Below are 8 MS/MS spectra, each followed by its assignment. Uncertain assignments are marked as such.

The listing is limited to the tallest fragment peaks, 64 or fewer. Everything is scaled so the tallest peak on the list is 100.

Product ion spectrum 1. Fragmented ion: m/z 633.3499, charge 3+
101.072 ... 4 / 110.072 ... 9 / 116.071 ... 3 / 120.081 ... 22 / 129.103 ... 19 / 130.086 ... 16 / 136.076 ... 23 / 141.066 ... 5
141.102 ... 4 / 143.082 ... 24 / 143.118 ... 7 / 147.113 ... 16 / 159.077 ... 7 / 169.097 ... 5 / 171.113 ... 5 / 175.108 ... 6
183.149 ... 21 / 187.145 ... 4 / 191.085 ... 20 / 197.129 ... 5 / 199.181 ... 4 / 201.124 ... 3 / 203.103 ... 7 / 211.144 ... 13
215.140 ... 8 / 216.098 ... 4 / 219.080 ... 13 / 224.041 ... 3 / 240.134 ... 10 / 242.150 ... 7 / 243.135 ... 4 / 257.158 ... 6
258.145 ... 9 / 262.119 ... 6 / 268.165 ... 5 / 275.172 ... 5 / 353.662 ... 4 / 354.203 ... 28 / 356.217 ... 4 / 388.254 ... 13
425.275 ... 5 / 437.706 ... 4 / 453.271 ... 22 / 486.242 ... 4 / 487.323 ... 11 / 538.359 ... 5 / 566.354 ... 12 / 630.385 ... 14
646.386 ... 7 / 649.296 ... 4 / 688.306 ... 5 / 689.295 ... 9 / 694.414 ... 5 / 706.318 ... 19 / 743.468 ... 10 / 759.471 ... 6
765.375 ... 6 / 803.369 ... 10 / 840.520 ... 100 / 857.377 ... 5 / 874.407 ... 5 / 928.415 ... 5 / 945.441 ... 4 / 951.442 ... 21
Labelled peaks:
m/z 147.11: y1 +K
m/z 275.17: y2 +Q
m/z 388.25: y3 +L
m/z 487.32: y4 +V
m/z 630.39: y5 +E[Methyl]
m/z 743.47: y6 +L
m/z 840.52: y7 +P
m/z 203.10: b2 +TT
m/z 649.30: b6
m/z 706.32: b7 +G
m/z 803.37: b8 +P
m/z 874.41: b9 +A
m/z 945.44: b10 +A
m/z 129.10: y1-18
m/z 130.09: y1-17
m/z 258.15: y2-17
m/z 688.31: b7-18
m/z 689.30: b7-17
m/z 857.38: b9-17
m/z 928.42: b10-17
m/z 175.11: a2
m/z 141.10: internal PA-28
m/z 143.08: internal AA
m/z 169.10: internal PA
m/z 183.15: internal LP-28
m/z 211.14: internal LP
m/z 215.14: internal E[Methyl]V-28
m/z 216.10: internal TN
m/z 240.13: internal PAA
m/z 242.15: internal LQ
m/z 243.14: internal E[Methyl]V
m/z 262.12: internal NF
m/z 354.20: internal PLE[Methyl]
m/z 356.22: internal LE[Methyl]V
m/z 453.27: internal PLE[Methyl]V
m/z 566.35: internal PLE[Methyl]VL
m/z 694.41: internal PLE[Methyl]VLQ
m/z 101.07: imm Q
m/z 120.08: imm F
Putative peptide: TTNFNAGPAALPLE[Methyl]VLQK (prob. 90%)
Error: -1.6 ppm | Matched intensity: 73% | Bond coverage: 13 of 17 | From protein: Phosphoserine aminotransferase (serC, P80862) | Protein's organism: Bacillus subtilis | Measured neutral mass: 1897.028 Da

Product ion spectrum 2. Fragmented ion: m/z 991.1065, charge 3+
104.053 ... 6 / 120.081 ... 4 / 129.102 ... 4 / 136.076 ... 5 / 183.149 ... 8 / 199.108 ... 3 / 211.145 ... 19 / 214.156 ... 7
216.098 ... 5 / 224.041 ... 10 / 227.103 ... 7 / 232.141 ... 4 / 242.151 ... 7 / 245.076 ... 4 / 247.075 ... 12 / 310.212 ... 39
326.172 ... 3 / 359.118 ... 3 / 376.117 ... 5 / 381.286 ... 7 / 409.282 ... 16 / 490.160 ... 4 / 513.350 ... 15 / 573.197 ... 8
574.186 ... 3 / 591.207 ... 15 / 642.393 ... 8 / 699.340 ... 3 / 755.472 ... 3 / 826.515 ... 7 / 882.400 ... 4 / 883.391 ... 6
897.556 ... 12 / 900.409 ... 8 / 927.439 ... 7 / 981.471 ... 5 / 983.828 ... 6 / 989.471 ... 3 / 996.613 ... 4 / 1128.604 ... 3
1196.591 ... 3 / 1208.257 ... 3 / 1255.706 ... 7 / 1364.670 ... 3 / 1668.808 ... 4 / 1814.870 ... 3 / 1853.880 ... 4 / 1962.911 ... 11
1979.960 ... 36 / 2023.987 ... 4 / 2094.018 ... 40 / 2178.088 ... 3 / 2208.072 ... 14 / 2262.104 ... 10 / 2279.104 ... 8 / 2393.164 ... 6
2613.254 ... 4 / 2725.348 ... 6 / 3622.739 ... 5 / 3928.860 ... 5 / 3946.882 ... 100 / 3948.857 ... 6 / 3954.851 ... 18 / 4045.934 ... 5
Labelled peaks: no assignments
Putative peptide: not identified
Measured neutral mass: 2970.298 Da

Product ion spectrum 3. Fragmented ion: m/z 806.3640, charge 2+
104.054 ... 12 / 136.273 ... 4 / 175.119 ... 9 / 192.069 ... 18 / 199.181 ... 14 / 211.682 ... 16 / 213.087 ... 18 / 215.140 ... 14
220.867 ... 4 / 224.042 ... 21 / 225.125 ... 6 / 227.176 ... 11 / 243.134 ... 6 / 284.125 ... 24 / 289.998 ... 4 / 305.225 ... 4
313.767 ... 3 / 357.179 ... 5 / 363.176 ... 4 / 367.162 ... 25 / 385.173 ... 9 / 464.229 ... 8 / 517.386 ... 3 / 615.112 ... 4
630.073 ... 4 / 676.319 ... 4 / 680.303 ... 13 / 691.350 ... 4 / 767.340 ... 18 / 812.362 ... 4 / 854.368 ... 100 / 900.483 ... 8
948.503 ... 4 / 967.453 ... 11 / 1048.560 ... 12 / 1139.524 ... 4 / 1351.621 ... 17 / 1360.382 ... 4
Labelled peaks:
m/z 175.12: y1 +R
m/z 363.18: y3 +GM
m/z 464.23: y4 +T
m/z 680.30: y6 +SE
m/z 767.34: y7 +S
m/z 854.37: y8 +S
m/z 967.45: y9 +I
m/z 1139.52: y11 +AT
m/z 1351.62: y13 +PD
m/z 676.32: y13^2
m/z 213.09: internal PD
m/z 215.14: internal TI
m/z 284.13: internal PDA
m/z 385.17: internal PDAT
m/z 104.05: imm M
Putative peptide: LM[Oxidation]PDATISSSETGMR (prob. 90%)
Error: -9.0 ppm | Matched intensity: 59% | Bond coverage: 9 of 14 | From protein: DNA integrity scanning protein DisA (disA, P37573) | Protein's organism: Bacillus subtilis | Measured neutral mass: 1610.713 Da

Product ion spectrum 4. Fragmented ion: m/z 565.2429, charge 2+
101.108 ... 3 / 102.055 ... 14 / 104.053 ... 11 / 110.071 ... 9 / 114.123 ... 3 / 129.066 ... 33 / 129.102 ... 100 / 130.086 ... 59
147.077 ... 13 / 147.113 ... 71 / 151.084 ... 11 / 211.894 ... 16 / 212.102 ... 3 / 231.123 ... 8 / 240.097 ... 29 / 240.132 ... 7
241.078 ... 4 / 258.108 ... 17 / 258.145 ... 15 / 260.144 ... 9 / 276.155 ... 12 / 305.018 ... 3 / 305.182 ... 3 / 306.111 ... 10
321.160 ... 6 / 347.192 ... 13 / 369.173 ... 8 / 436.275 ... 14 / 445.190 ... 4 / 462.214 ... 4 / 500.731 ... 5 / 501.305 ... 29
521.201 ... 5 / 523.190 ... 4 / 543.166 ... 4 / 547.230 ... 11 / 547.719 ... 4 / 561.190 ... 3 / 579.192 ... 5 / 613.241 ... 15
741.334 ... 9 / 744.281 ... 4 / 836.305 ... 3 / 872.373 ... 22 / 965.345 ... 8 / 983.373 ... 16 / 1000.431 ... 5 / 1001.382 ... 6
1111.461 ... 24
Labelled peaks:
m/z 147.11: y1 +K
m/z 276.16: y2 +E
m/z 347.19: y3 +A
m/z 462.21: y4 +D
m/z 613.24: y5 +E[Cation:Na]
m/z 741.33: y6 +K
m/z 872.37: y7 +M
m/z 1000.43: y8 +Q
m/z 500.73: y8^2
m/z 258.11: b2 +EQ
m/z 983.37: b8
m/z 129.10: y1-18
m/z 130.09: y1-17
m/z 258.15: y2-18
m/z 445.19: y4-17
m/z 240.10: b2-18
m/z 241.08: b2-17
m/z 836.31: b7-18
m/z 102.06: a1
m/z 260.14: internal MK
m/z 101.11: imm K
m/z 104.05: imm M
Putative peptide: EQMKEDAEK plus a sodium ion in place of a proton (+21.982 Da), site not determined (prob. 90%)
From protein: Trigger factor (tig, P80698) | Protein's organism: Bacillus subtilis | Measured neutral mass: 1128.471 Da

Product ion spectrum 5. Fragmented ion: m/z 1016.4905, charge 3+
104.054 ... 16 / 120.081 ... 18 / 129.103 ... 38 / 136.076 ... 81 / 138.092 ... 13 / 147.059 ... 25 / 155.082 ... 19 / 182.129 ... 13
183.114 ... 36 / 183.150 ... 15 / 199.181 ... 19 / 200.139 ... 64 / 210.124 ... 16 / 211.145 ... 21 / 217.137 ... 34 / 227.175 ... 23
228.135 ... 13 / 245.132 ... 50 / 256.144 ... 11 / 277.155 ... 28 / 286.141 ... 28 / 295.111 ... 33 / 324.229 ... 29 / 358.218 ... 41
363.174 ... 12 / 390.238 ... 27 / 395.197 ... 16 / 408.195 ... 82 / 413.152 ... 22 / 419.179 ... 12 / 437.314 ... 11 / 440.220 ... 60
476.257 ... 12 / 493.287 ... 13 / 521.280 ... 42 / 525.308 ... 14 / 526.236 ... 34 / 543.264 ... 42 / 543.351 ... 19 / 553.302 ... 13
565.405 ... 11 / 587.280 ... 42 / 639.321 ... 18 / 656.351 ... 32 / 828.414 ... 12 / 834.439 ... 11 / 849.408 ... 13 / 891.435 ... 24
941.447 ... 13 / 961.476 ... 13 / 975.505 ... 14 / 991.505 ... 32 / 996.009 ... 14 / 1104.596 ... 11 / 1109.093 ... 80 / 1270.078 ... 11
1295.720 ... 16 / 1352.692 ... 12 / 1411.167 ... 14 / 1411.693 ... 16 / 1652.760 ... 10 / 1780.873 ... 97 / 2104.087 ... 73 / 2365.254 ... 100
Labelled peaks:
m/z 543.35: y5
m/z 991.51: y9
m/z 1104.60: y10 +L
m/z 245.13: b2 +ML
m/z 129.10: y1-18
m/z 217.14: a2
m/z 104.05: imm M
m/z 120.08: imm F
Putative peptide: MLGGIGPC[+71.0371]GRMLC[+71.0371]C[+71.0371]STFLGDFEPVSIK via the M+3 peak (prob. 60%)
Measured neutral mass: 3046.450 Da (M+3 peak)

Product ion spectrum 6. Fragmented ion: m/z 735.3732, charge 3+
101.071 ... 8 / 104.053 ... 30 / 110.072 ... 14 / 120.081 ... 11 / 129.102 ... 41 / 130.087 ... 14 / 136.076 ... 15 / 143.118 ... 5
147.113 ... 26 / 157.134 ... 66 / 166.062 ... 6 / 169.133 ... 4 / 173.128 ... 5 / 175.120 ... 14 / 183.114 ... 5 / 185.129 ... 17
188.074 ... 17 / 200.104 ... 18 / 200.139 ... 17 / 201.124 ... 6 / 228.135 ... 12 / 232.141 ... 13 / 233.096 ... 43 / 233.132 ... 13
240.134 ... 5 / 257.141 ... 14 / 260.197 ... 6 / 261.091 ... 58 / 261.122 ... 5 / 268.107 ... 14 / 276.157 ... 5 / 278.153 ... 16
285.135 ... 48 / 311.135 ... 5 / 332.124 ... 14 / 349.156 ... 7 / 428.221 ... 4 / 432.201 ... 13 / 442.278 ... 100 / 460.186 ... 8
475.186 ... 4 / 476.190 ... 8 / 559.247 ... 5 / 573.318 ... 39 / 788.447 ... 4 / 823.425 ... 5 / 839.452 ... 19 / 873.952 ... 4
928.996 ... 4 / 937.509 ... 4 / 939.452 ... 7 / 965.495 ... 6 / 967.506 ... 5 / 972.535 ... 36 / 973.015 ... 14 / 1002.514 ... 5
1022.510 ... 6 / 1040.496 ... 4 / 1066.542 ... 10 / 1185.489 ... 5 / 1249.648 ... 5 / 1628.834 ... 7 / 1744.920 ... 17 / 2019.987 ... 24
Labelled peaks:
m/z 147.11: y1 +K
m/z 276.16: y2 +E
m/z 2019.99: y18
m/z 185.13: b2 +AI
m/z 573.32: b6
m/z 129.10: y1-18
m/z 130.09: y1-17
m/z 157.13: a2
m/z 104.05: imm M
m/z 136.08: imm Y
Putative peptide: AIM[Oxidation]AGIVYSN[Ammonia-loss]ENRLDKPGEK (prob. 10%); else AIM[Oxidation]AGIVYSNEN[Ammonia-loss]RLDKPGEK (prob. 10%); else AIMAGIVYSN[Ammonia-loss]ENRLDKP[Oxidation]GEK (prob. 5%)
Positional isomers that this scan does not fully resolve.
Measured neutral mass: 2203.098 Da

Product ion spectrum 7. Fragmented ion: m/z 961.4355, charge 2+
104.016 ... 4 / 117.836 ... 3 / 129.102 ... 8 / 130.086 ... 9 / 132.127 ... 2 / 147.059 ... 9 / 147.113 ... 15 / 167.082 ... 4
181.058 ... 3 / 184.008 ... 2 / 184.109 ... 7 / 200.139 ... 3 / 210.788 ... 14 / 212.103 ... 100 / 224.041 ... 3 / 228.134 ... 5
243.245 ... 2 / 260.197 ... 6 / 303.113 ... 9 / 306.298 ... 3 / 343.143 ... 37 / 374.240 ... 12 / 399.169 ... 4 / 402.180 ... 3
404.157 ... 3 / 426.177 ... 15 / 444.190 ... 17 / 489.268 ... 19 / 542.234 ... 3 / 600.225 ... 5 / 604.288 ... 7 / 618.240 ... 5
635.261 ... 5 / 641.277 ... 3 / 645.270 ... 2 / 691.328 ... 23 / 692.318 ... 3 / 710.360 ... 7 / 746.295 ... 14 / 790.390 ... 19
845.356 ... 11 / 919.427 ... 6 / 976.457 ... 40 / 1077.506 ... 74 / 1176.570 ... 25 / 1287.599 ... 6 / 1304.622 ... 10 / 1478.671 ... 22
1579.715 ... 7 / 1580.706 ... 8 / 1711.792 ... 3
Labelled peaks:
m/z 147.11: y1 +K
m/z 260.20: y2 +L
m/z 374.24: y3 +N
m/z 489.27: y4 +D
m/z 604.29: y5 +D
m/z 691.33: y6 +S
m/z 790.39: y7 +V
m/z 919.43: y8 +E
m/z 976.46: y9 +G
m/z 1077.51: y10 +T
m/z 1176.57: y11 +V
m/z 1304.62: y12 +Q
m/z 1478.67: y13 +C[+71.0371]
m/z 1579.72: y14 +T
m/z 212.10: b2 +PN
m/z 343.14: b3 +M
m/z 444.19: b4 +T
m/z 618.24: b5 +C[+71.0371]
m/z 746.30: b6 +Q
m/z 845.36: b7 +V
m/z 129.10: y1-18
m/z 130.09: y1-17
m/z 1287.60: y12-17
m/z 426.18: b4-18
m/z 600.23: b5-18
m/z 184.11: a2
m/z 200.14: internal QV-28
m/z 228.13: internal QV
m/z 303.11: internal C[+71.0371]Q
m/z 402.18: internal C[+71.0371]QV
m/z 404.16: internal TC[+71.0371]Q
m/z 1580.71: y14 13C
Putative peptide: PNMTC[+71.0371]QVTGEVSDDNLK (prob. 90%)
From protein: Transition state regulatory protein AbrB (abrB, P08874) | Protein's organism: Bacillus subtilis | Measured neutral mass: 1920.856 Da

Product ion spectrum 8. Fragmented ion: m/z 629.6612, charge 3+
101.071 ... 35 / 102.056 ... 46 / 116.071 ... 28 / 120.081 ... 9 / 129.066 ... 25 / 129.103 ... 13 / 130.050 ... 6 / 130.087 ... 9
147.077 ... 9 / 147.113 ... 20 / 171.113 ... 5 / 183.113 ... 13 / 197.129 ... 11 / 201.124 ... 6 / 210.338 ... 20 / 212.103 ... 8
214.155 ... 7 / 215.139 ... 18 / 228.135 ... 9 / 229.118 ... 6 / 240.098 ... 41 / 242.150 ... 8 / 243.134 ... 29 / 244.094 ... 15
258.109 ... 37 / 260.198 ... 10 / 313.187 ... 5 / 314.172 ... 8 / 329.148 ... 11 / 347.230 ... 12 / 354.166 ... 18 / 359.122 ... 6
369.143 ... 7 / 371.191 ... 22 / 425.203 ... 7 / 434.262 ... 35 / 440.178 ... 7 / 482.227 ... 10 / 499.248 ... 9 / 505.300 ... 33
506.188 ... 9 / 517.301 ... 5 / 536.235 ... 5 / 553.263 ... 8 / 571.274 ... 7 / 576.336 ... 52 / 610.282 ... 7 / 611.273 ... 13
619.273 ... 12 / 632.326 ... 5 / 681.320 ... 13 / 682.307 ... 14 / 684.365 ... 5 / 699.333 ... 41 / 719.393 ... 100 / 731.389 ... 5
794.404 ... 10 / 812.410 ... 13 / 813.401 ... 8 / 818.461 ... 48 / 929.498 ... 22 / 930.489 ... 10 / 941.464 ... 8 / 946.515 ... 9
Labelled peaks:
m/z 147.11: y1 +K
m/z 260.20: y2 +L
m/z 347.23: y3 +S
m/z 434.26: y4 +S
m/z 505.30: y5 +A
m/z 576.34: y6 +A
m/z 719.39: y7 +E[Methyl]
m/z 818.46: y8 +V
m/z 946.52: y9 +Q
m/z 242.15: b2 +QL
m/z 371.19: b3 +E
m/z 499.25: b4 +Q
m/z 699.33: b6 +EA
m/z 812.41: b7 +L
m/z 941.46: b8 +E
m/z 129.10: y1-18
m/z 130.09: y1-17
m/z 929.50: y9-17
m/z 354.17: b3-17
m/z 482.23: b4-17
m/z 610.28: b5-18
m/z 611.27: b5-17
m/z 681.32: b6-18
m/z 682.31: b6-17
m/z 794.40: b7-18
m/z 101.07: a1
m/z 214.16: a2
m/z 183.11: internal SL-18
m/z 201.12: internal SL
m/z 215.14: internal LE-28
m/z 228.14: internal QV
m/z 240.10: internal EQ-18
m/z 243.13: internal LE
m/z 258.11: internal EQ
m/z 314.17: internal EAL
m/z 329.15: internal QEA
m/z 102.06: imm E
Putative peptide: QLEQEALEQVE[Methyl]AASSLK (prob. 90%)
Error: -0.8 ppm | Matched intensity: 76% | Bond coverage: 14 of 16 | From protein: Phenylalanine--tRNA ligase alpha subunit (pheS, P17921) | Protein's organism: Bacillus subtilis | Measured neutral mass: 1885.962 Da

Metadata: Organism: Bacillus subtilis subsp. subtilis str. 168. The digestion used trypsin. The spectra were recorded on Q Exactive.